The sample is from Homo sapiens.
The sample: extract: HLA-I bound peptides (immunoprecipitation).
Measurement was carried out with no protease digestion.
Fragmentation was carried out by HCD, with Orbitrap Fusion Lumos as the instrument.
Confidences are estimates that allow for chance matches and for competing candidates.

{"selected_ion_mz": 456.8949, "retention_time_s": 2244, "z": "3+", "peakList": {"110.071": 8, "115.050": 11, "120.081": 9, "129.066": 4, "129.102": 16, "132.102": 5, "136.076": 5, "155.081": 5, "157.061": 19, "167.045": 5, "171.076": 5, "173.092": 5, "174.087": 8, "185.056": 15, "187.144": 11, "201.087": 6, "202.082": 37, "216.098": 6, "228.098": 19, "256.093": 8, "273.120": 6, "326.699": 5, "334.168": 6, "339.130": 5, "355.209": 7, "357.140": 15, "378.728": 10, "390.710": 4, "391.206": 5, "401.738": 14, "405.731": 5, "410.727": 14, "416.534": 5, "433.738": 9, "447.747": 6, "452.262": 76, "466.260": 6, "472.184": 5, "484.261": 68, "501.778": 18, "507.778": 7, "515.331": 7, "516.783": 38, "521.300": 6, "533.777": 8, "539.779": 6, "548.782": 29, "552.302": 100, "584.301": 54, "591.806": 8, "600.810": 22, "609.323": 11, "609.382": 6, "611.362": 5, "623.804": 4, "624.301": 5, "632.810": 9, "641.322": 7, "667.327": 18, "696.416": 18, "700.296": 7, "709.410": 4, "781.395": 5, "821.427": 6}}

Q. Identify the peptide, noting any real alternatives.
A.
#1 SNAEFQM(+15.99)LRRT (high)

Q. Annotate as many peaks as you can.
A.
- imm F, 120.08
- a2, 174.09
- b2-NH3, 185.06
- b2, 202.08
- b3-NH3, 256.09
- b3, 273.12
- y6-CH4SO^2+, 378.73
- y6^2+, 410.73
- y7-CH4SO^2+, 452.26
- y7^2+, 484.26
- y8-CH4SO^2+, 516.78
- y8-H2O^2+, 539.78
- y8^2+, 548.78
- y9-CH4SO^2+, 552.30
- y9^2+, 584.30
- y10-CH4SO^2+, 609.32
- y10-NH3^2+, 632.81
- y10^2+, 641.32

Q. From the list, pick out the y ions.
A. y6, y7, y8, y9 and y10.